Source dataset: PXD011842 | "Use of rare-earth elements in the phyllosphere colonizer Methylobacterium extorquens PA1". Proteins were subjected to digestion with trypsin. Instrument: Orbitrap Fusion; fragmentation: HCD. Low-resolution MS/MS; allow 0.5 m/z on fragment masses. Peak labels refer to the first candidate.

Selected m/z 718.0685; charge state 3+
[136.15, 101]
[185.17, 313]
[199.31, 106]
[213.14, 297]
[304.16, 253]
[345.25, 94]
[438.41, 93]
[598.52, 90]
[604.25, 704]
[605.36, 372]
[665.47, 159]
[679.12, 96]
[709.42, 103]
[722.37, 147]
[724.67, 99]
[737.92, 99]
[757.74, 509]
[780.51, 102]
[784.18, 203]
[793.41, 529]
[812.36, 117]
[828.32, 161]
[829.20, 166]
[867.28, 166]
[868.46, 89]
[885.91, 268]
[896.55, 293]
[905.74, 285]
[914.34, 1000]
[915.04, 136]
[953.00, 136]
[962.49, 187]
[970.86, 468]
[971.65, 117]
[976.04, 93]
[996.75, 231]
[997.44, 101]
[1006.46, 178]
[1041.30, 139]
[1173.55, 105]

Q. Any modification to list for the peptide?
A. No reportable modification.

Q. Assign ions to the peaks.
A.
y2: 304.16
y11: 1173.55
y12(2+): 665.47
y13(2+): 722.37
y14(2+): 757.74
y15(2+): 793.41
y16(2+): 828.32
y17(2+): 885.91
y18(2+): 914.34
y19(2+): 970.86
b2: 213.14
a2: 185.17

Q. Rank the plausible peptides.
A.
* VLIGNAAALRPLSPAAFADER 0.99

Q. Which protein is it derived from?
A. Small ribosomal subunit protein bS1 (BK022_25100, A0A1S1P226), residues 589 to 609.